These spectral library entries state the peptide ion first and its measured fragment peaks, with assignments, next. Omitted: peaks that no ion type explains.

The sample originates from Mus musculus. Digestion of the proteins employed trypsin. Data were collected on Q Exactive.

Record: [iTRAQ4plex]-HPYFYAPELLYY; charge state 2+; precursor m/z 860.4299
110.071 / 24 imm. H
120.081 / 36 imm. F
136.076 / 999 imm. Y
141.102 / 20 internal-AP-CO
145.108 / 72 whole tag
169.097 / 40 internal-AP
182.081 / 75 y1
199.108 / 164 internal-PE-CO
199.181 / 32 internal-LL-CO
227.103 / 586 internal-PE
227.175 / 28 internal-LL
233.128 / 83 internal-PY-CO
243.134 / 21 internal-EL
249.160 / 121 internal-LY-CO
254.174 / 41 a1
261.123 / 149 internal-PY
277.155 / 21 internal-LY
282.168 / 387 b1
283.144 / 22 internal-YF-CO
298.140 / 66 internal-APE
311.139 / 29 internal-YF
332.160 / 21 internal-YAP
340.186 / 299 internal-PEL
345.144 / 122 y2
379.222 / 24 b2
382.176 / 20 internal-FYA
408.192 / 171 internal-PYF
411.224 / 17 internal-APEL
453.271 / 28 internal-PELL
462.231 / 80 b6(2+)
479.228 / 26 internal-FYAP
510.757 / 19 b7(2+)
514.290 / 64 a3
542.285 / 203 b3
571.255 / 84 internal-PYFY
575.278 / 14 b8(2+)
642.292 / 141 internal-PYFYA
661.359 / 124 a4
688.360 / 20 b10(2+)
689.353 / 390 b4
739.346 / 15 internal-PYFYAP
824.422 / 98 a5
852.417 / 410 b5
895.459 / 28 a6
923.454 / 522 b6
1121.556 / 32 a8
1149.549 / 155 b8
1234.640 / 15 a9
1262.635 / 22 b9
How sure: very strong, 99%

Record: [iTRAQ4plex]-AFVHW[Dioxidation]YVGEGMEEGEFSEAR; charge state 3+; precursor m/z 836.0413
102.055 / 48 imm. E
110.071 / 300 imm. H
120.081 / 183 imm. F
136.076 / 224 imm. Y
145.109 / 306 whole tag
158.092 / 83 y1-NH3
159.091 / 71 imm. W
175.119 / 439 y1
187.071 / 132 internal-GE
188.151 / 39 a1
216.146 / 51 b1
217.082 / 53 internal-SE
229.129 / 55 y2-NH3
244.093 / 104 internal-GEG
246.156 / 369 y2
261.091 / 38 internal-ME
300.174 / 202 b4(2+)
316.113 / 39 internal-EEG
354.144 / 46 internal-W[Dioxidation]Y-CO
356.134 / 88 internal-HW[Dioxidation]
363.214 / 271 b2
382.141 / 41 internal-W[Dioxidation]Y
409.209 / 999 b5(2+)
434.288 / 207 a3
462.232 / 57 y4
462.283 / 635 b3
490.740 / 151 b6(2+)
571.348 / 141 a4
599.342 / 211 b4
609.298 / 205 y5
661.822 / 41 b10(2+)
738.342 / 59 y6
777.359 / 38 y7-H2O
789.414 / 73 a5
795.364 / 262 y7
817.412 / 134 b5
906.397 / 45 y8-H2O
924.400 / 184 y8
952.486 / 58 a6
980.476 / 65 b6
1053.452 / 116 y9
1241.503 / 105 y11
1427.579 / 78 y13
1428.576 / 108 y13 isotope
How sure: strong, 90%

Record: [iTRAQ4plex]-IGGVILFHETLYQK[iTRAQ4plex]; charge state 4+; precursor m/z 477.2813
101.071 / 39 imm. Q
110.071 / 455 imm. H
120.081 / 130 imm. F
136.076 / 999 imm. Y
145.108 / 130 whole tag
201.627 / 42 y2-NH3(2+)
230.198 / 29 a1
239.114 / 32 internal-HE-CO
249.098 / 42 internal-HE-H2O
257.140 / 41 internal-FH-CO
258.193 / 44 b1
267.109 / 108 internal-HE
283.159 / 17 y3-NH3(2+)
285.135 / 100 internal-FH
291.215 / 742 y1
291.673 / 17 y3(2+)
350.146 / 101 internal-HET-H2O
368.156 / 42 internal-HET
372.237 / 195 b3
398.219 / 39 internal-LFH
401.265 / 171 y2-H2O
402.247 / 642 y2-NH3
414.177 / 46 internal-FHE
419.274 / 227 y2
443.310 / 145 a4
471.305 / 438 b4
491.304 / 241 b8(2+)
515.225 / 25 internal-FHET
527.261 / 22 internal-LFHE
531.789 / 18 y7(2+)
555.826 / 308 b9(2+)
556.393 / 29 a5
582.339 / 134 y3
584.389 / 332 b5
597.345 / 403 b10-H2O(2+)
606.350 / 180 b10(2+)
653.888 / 19 b11-H2O(2+)
662.891 / 17 b11(2+)
669.481 / 24 a6
697.474 / 408 b6
816.548 / 57 a7
844.543 / 300 b7
925.515 / 22 y6
How sure: very strong, 99%

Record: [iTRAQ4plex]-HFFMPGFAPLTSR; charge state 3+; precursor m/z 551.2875
104.053 / 89 imm. M
110.071 / 319 imm. H
120.081 / 999 imm. F
145.109 / 479 whole tag
158.092 / 59 y1-NH3
175.119 / 302 y1
282.168 / 119 b1
287.171 / 172 y5(2+)
288.656 / 58 b3(2+)
302.149 / 126 internal-PGF
346.172 / 66 y3-NH3
363.198 / 197 y3
429.237 / 228 b2
476.283 / 238 y4
548.312 / 106 a3
555.325 / 64 y5-H2O
556.310 / 95 y5-NH3
573.336 / 991 y5
576.306 / 534 b3
644.374 / 255 y6
679.353 / 116 a4
707.346 / 438 b4
791.439 / 136 y7
848.464 / 242 y8
861.419 / 196 b6
945.516 / 189 y9
How sure: very strong, 99%